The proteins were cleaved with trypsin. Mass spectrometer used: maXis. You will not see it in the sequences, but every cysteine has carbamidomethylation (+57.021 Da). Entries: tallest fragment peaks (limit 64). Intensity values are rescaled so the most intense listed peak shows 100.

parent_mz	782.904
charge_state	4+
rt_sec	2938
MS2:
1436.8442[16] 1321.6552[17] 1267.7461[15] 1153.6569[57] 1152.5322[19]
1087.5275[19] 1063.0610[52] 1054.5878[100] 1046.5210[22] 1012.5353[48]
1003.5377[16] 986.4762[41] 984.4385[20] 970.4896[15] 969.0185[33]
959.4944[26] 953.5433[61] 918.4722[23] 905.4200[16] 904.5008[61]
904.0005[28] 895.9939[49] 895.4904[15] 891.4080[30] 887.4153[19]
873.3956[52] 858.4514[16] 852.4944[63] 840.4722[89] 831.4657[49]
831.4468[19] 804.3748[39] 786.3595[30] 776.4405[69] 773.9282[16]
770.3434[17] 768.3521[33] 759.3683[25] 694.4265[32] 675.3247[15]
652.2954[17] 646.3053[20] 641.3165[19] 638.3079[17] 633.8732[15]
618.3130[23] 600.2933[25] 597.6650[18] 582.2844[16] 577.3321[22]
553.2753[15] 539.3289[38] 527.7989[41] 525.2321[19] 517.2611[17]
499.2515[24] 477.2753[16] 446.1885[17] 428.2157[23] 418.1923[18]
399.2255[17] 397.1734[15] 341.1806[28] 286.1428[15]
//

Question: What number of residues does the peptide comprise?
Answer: It has 31 residues.

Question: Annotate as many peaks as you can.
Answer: b4-H2O (341.1806), N[Deamidated]GLL internal (399.2255), b5-H2O (428.2157), TSEQ internal (446.1885), y9^2 (477.2753), b6-H2O (499.2515), b6 (517.2611), y10^2 (527.7989), y11^2 (577.3321), b7-H2O (600.2933), b7 (618.3130), y12^2 (633.8732), b8 (675.3247), y6 (694.4265), y15^2 (776.4405), b9-H2O (786.3595), b9 (804.3748), y16-H2O^2 (831.4657), y16^2 (840.4722), y8 (852.4944), b10-H2O (873.3956), b10 (891.4080), y17-H2O^2 (895.4904), y17-NH3^2 (895.9939), y17^2 (904.5008), y9 (953.5433), y18^2 (969.0185), b11-H2O (986.4762), y19-H2O^2 (1003.5377), y19^2 (1012.5353), y10 (1054.5878), y20^2 (1063.0610), b12-H2O (1087.5275), y11 (1153.6569), y14 (1436.8442)

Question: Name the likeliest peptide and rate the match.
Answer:
1) VTSASATGESLTSEQQN[Deamidated]GLLVTTASPHSLLK (prob. 98%)

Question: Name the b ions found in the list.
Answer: b6, b7, b8, b9 and b10.

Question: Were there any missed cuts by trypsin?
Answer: No, none.

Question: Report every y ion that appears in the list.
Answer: y6, y8, y9, y10, y11, y12, y14, y15, y16, y17, y18, y19 and y20.

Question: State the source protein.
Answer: Kinetochore-associated protein KNL-2 homolog (KNL2, F4KCE9), residues 302 to 332; it is shared, with other genes numbering 4.